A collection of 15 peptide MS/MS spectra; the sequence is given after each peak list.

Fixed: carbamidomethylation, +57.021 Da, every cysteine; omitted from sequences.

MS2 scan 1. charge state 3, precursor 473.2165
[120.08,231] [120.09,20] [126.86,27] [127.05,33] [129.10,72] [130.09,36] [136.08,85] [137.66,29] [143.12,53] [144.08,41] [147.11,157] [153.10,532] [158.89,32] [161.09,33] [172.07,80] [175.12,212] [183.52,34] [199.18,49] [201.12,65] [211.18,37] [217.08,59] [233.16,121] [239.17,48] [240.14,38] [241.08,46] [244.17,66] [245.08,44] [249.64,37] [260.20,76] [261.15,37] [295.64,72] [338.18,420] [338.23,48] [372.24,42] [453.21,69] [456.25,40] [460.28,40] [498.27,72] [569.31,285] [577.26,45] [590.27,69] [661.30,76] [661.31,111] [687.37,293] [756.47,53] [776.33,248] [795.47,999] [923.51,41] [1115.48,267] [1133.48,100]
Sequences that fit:
  NGLEDLDAHDYR - 99%
Mass error: +0.5 ppm
Protein match: Bleomycin hydrolase (LOC113502864, A0A7E5WI75)
Assigned peaks:
338.18  y2
1115.48  y9-H2O
776.33  y6
175.12  y1
1133.48  y9
136.08  immonium Y
172.07  b2
661.30  y5
295.64  y4^2
590.27  y4
453.21  y3
144.08  a2

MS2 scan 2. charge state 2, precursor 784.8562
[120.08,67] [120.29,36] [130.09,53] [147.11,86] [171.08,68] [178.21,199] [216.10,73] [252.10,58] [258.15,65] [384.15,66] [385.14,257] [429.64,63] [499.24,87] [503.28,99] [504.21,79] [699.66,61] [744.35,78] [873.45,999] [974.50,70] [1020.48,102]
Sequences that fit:
  QSADFM(ox)PSWQVEK - 90%
Mass error: +0.1 ppm
Assigned peaks:
873.45  y7
385.14  b4-NH3
1020.48  y8
503.28  y4
147.11  y1
216.10  b2
120.08  immonium F
384.15  b4-H2O
258.15  y2-H2O
130.09  y1-NH3

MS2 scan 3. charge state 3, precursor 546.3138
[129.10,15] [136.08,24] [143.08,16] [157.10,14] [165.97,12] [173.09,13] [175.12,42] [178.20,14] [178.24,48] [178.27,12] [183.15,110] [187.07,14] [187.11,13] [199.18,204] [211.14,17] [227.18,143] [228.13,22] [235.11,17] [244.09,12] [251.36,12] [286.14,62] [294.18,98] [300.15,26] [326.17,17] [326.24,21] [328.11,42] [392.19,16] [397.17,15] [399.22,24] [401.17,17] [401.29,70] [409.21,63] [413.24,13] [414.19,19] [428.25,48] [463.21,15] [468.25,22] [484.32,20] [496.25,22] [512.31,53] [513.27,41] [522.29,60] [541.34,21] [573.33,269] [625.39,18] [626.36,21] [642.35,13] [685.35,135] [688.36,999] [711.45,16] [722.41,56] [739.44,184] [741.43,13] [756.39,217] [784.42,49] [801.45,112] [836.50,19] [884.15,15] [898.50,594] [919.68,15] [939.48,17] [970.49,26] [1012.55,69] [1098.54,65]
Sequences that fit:
  LLVGELNPIDGDLIR - 99%
Mass error: -0.0 ppm
Protein match: ATP-binding cassette sub-family F member 1 (LOC113492531, A0A7E5VC04)
Assigned peaks:
688.36  y6
898.50  y8
573.33  y5
199.18  a2
739.44  b7
227.18  b2
801.45  y7
183.15  internal PI-CO
401.29  y3
1012.55  y9
286.14  internal VGE
722.41  b7-NH3
512.31  b5
784.42  y7-NH3
175.12  y1
300.15  internal GEL
399.22  internal LVGE
228.13  internal LN
326.24  b3
484.32  a5
836.50  b8
625.39  b6
326.17  internal PID
401.17  internal IDGD
211.14  internal PI
711.45  a7
129.10  internal VG-CO
157.10  internal VG

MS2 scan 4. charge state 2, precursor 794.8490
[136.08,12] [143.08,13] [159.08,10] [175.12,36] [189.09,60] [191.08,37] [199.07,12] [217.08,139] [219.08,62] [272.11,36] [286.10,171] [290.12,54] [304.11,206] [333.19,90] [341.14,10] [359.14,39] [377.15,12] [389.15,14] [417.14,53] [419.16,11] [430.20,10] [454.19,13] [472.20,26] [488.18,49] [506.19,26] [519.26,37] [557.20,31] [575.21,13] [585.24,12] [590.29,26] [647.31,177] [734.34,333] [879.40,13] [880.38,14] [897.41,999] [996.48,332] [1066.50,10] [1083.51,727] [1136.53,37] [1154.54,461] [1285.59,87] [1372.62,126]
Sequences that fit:
  SESMASVYSGAGEGTR - 99%
Mass error: -0.0 ppm
Assigned peaks:
897.41  y9
1083.51  y11
1154.54  y12
734.34  y8
996.48  y10
304.11  b3
647.31  y7
286.10  b3-H2O
217.08  b2
1372.62  y14
333.19  y3
1285.59  y13
219.08  internal SM
189.09  a2
290.12  internal SMA
417.14  b4-H2O
488.18  b5-H2O
191.08  internal SM-CO
1136.53  y12-H2O
519.26  y5
272.11  internal SMA-H2O
175.12  y1
506.19  b5
590.29  y6
880.38  y9-NH3
575.21  b6-H2O
879.40  y9-H2O
377.15  internal SMAS
136.08  immonium Y
199.07  b2-H2O
419.16  internal ESMA
159.08  internal AS

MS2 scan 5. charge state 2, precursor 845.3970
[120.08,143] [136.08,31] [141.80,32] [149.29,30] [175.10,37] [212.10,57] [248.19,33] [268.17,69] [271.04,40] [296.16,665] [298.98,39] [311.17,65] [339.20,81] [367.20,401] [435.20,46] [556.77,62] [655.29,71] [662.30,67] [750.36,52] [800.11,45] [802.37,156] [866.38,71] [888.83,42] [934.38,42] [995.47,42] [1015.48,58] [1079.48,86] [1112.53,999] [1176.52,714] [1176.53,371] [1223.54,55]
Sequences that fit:
  (pyro)-QLAAFPNVFM(ox)HMER - 85%
Mass error: -0.5 ppm
Assigned peaks:
1112.53  y9-CH4SO
296.16  b3
367.20  b4
1176.53  y9
802.37  y6-CH4SO
120.08  immonium F
1079.48  y8
339.20  a4
866.38  y6
268.17  a3
662.30  y10^2
311.17  internal PNV
1015.48  y8-CH4SO
212.10  internal PN
435.20  y3

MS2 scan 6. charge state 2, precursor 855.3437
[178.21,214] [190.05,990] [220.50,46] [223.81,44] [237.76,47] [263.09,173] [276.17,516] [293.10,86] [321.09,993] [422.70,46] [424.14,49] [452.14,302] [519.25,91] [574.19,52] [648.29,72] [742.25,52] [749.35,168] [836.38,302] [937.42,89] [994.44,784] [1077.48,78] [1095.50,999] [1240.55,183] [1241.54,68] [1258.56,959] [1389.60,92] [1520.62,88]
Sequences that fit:
  (ac)-M(ox)MMYTGTSTEQDTR - 95%
Mass error: -0.8 ppm
Assigned peaks:
1095.50  y10
321.09  b2
190.05  b1
1258.56  y11
994.44  y9
276.17  y2
836.38  y7
452.14  b3
1240.55  y11-H2O
263.09  internal MM
749.35  y6
1389.60  y12
519.25  y4
937.42  y8
1520.62  y13
293.10  a2
1077.48  y10-H2O
648.29  y5
1241.54  y11-NH3
424.14  a3

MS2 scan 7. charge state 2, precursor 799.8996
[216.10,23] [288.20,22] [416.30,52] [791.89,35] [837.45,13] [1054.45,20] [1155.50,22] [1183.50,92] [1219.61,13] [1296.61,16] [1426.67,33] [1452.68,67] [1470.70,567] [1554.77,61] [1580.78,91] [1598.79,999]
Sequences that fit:
  TNFNERYEELRK - 90%
Mass error: -0.1 ppm
Assigned peaks:
1598.79  precursor
1183.50  b9
1452.68  b11
416.30  y3
216.10  b2
1155.50  a9
1054.45  b8
1296.61  b10
1219.61  y9-NH3
837.45  y6

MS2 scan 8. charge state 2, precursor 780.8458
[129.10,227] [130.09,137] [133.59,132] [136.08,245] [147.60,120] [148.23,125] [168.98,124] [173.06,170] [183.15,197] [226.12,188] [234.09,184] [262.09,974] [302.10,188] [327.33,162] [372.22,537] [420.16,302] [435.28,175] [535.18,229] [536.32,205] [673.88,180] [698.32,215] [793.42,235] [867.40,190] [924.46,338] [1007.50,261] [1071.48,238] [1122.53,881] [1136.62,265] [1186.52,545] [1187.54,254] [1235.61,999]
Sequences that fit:
  TCLDM(ox)MQETFLR - 90%
  TCLDMM(ox)QETFLR - 5%
Too few site-determining ions to place the modification firmly.
Mass error: -0.8 ppm
Protein match: Uncharacterized protein LOC113506349 (LOC113506349, A0A7E5WXH1)
Assigned peaks for the leading candidate:
1235.61  y10-CH4SO
262.09  b2
1122.53  y9-CH4SO
1186.52  y9
924.46  y7
1007.50  y8-CH4SO
1071.48  y8
793.42  y6
536.32  y4
234.09  a2
435.28  y3

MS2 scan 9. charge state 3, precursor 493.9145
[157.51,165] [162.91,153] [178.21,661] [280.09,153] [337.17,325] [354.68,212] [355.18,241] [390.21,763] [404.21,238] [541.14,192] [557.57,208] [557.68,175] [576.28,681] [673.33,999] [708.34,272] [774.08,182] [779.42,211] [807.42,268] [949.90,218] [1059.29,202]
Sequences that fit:
  HLREDGVPNAESR - 90%
Mass error: -0.6 ppm
Protein match: Monocarboxylate transporter 10-like (LOC113497895, A0A7E5VYU0)
Assigned peaks:
673.33  y6
576.28  y5
337.17  y6^2
708.34  b6
807.42  b7
404.21  b7^2
354.68  b6^2

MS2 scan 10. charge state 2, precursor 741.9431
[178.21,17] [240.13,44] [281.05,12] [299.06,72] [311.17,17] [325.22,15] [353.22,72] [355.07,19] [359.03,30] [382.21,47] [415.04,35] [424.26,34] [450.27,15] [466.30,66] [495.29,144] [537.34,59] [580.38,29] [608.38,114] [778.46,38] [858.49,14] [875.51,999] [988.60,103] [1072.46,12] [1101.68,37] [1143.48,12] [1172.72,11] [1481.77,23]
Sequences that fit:
  AAPAALLPPPPAALGR - 90%
Mass error: -0.1 ppm
Protein match: Protein lap4 isoform X1 (LOC113496801, A0A7E5VUW9)
Assigned peaks:
875.51  y9
495.29  b6
608.38  b7
988.60  y10
353.22  internal PAAL
382.21  b5
240.13  b3
778.46  y8
1101.68  y11
580.38  a7
311.17  b4
450.27  internal PPAAL
858.49  y9-NH3
1172.72  y12

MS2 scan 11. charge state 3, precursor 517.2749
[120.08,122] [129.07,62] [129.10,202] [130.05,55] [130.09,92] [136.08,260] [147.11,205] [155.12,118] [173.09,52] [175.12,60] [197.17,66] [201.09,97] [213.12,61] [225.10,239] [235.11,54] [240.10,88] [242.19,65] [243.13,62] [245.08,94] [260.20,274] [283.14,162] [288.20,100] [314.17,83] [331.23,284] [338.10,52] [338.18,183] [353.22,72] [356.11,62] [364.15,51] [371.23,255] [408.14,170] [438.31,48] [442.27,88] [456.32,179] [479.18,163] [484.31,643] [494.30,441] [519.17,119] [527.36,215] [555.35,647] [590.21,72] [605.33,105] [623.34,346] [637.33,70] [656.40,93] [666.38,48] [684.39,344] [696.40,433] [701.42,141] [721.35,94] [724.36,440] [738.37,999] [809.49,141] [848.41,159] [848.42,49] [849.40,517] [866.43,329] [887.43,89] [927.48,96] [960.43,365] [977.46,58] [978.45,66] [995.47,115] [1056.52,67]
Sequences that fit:
  KIEIAEQDEYALK - 99%
Mass error: -0.4 ppm
Protein match: Small ribosomal subunit protein mS26 (LOC113502144, A0A7E5WF71)
Assigned peaks:
738.37  y6
555.35  b5
484.31  b4
849.40  y7-NH3
494.30  y4
623.34  y5
684.39  b6
866.43  y7
331.23  y3
260.20  y2
136.08  immonium Y
371.23  b3
527.36  a5
147.11  y1
129.10  y1-H2O
456.32  a4
408.14  internal DEY
479.18  internal DEYA
848.41  y7-H2O
995.47  y8
605.33  y5-H2O
201.09  internal AE
927.48  b8
245.08  internal DE
721.35  y6-NH3
656.40  a6
130.09  y1-NH3
314.17  internal EIA
353.22  b3-H2O
1056.52  b9
978.45  y8-NH3
242.19  b2
243.13  internal IE
977.46  y8-H2O
235.11  internal YA
173.09  internal AE-CO
364.15  internal EYA
666.38  b6-H2O

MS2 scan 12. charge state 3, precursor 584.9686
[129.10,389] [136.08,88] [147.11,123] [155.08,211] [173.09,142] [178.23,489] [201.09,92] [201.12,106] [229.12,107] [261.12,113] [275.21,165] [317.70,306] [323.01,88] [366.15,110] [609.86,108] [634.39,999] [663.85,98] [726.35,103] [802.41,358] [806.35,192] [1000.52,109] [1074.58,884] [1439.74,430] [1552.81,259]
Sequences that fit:
  EALNNHPDLDPYVKK - 90%
Mass error: -0.2 ppm
Assigned peaks:
634.39  y5
1074.58  y9
1439.74  y12
129.10  y1-H2O
317.70  y5^2
1552.81  y13
275.21  y2
173.09  a2
147.11  y1
261.12  internal PY
366.15  internal NNH
229.12  internal DL
201.12  internal DL-CO
201.09  b2
136.08  immonium Y

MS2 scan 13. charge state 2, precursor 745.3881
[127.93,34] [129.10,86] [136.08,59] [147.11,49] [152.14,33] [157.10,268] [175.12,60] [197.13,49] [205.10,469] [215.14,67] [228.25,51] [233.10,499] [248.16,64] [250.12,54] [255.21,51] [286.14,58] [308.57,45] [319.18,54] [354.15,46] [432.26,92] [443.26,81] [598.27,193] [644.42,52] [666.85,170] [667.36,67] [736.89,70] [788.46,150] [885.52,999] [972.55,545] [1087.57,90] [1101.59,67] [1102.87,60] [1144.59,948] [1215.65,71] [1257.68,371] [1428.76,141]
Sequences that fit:
  TMLGDSPGSLVIGSR - 99%
Mass error: +0.7 ppm
Protein match: Uncharacterized protein LOC113503913 isoform X1 (LOC113503913, A0A7E5WM65)
Assigned peaks:
885.52  y9
1144.59  y12
972.55  y10
233.10  b2
205.10  a2
1257.68  y13
788.46  y8
432.26  y4
1087.57  y11
443.26  y9^2
175.12  y1
286.14  internal LGD
319.18  y3

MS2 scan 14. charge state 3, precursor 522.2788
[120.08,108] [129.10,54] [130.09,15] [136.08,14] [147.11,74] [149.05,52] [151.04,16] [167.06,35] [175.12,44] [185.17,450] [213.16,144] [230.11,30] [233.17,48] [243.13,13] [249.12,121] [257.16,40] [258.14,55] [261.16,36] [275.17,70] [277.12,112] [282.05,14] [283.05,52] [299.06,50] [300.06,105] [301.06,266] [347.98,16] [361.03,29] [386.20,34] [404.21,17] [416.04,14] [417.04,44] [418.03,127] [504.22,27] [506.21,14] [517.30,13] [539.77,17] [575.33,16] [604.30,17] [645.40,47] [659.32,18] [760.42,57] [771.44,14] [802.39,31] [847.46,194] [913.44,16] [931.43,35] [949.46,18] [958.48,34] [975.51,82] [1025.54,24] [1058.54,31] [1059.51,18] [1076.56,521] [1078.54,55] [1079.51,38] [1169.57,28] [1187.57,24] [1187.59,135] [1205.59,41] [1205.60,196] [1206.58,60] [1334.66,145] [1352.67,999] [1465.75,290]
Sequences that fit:
  VLFETQSDKLEQK - 99%
Mass error: +0.1 ppm
Protein match: Nesprin-1-like isoform X1 (LOC113497210, A0A7E5VVT2)
Assigned peaks:
1352.67  y11
1076.56  y9
185.17  a2
1465.75  y12
1205.60  y10
847.46  y7
1334.66  y11-H2O
213.16  b2
1187.59  y10-H2O
249.12  internal FE-CO
277.12  internal FE
120.08  immonium F
975.51  y8
147.11  y1
275.17  y2
760.42  y6
258.14  y2-NH3
129.10  y1-H2O
233.17  internal LF-CO
645.40  y5
257.16  y2-H2O
261.16  internal LF
958.48  y8-NH3
386.20  y3-H2O
1058.54  y9-H2O
230.11  internal TQ
404.21  y3
130.09  y1-NH3
243.13  internal LE
517.30  y4

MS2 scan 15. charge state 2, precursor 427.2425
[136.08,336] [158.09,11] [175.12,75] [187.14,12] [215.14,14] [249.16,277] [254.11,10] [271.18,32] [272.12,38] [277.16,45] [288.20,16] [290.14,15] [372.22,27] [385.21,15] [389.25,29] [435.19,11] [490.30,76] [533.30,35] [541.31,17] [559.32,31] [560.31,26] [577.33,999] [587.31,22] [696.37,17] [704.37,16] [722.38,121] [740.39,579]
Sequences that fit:
  IYSTTIR - 99%
Mass error: -0.1 ppm
Assigned peaks:
577.33  y5
740.39  y6
136.08  immonium Y
249.16  a2
722.38  y6-H2O
490.30  y4
175.12  y1
277.16  b2
272.12  internal STT-H2O
271.18  y2-NH3
559.32  y5-H2O
389.25  y3
372.22  y3-NH3
560.31  y5-NH3
288.20  y2
290.14  internal STT
215.14  internal TI
187.14  internal TI-CO
158.09  y1-NH3

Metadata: The study covers Spodoptera frugiperda and Trichoplusia ni. Proteolytic enzyme: trypsin. Peaks come from MaxQuant's processed lists, in which most multiply charged fragments are given as 1+.